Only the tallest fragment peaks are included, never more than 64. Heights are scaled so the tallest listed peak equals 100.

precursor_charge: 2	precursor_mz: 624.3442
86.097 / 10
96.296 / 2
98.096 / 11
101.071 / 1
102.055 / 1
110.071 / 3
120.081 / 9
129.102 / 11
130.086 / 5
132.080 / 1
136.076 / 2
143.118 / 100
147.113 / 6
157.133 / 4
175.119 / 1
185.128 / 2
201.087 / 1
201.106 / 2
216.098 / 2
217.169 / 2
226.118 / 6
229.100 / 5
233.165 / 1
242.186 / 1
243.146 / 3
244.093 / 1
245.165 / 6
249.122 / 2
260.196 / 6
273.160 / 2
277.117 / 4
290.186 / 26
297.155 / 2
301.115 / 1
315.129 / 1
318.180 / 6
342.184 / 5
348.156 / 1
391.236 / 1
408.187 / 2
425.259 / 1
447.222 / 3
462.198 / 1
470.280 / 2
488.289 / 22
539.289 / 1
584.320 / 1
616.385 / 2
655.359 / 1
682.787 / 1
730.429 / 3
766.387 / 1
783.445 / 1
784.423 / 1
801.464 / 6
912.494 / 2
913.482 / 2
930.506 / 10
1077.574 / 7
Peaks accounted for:
* 147.113 = y1 +K
* 260.196 = y2 +L
* 391.236 = y3 +M
* 488.289 = y4 +P
* 616.385 = y5 +K
* 730.429 = y6 +N
* 801.464 = y7 +A
* 930.506 = y8 +E
* 1077.574 = y9 +F
* 539.289 = y9++
* 318.180 = b2 +[Carbamidomethyl]-IF
* 447.222 = b3 +E
* 129.102 = y1-H2O
* 130.086 = y1-NH3
* 242.186 = y2-H2O
* 470.280 = y4-H2O
* 912.494 = y8-H2O
* 913.482 = y8-NH3
* 143.118 = a1
* 290.186 = a2
* 201.087 = EA internal
* 201.106 = PM-CO internal
* 229.100 = PM internal
* 243.146 = NK internal
* 249.122 = FE-CO internal
* 277.117 = FE internal
* 315.129 = EAN internal
* 342.184 = PML internal
* 348.156 = FEA internal
* 462.198 = FEAN internal
* 86.097 = immonium L/I
* 102.055 = immonium E
* 120.081 = immonium F
Possible sequences:
  [Carbamidomethyl]-IFEANKPMLK (confidence 85%)
  anything else (confidence 15%)
Formula: C57H94N14O15S | Mass error: -0.4 ppm | Intensity explained: 82% | Bond coverage: 9 of 9 | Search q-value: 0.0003 | Source protein: Potassium binding protein Kbp (kbp, P0ADE6) | Taxon: Escherichia coli | Observed mass: 1246.674 Da | Order taken from the database: none

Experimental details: The analysed material came from Escherichia coli. The proteins were cleaved with trypsin. Peptides were fragmented with HCD and the spectra were recorded on Q Exactive.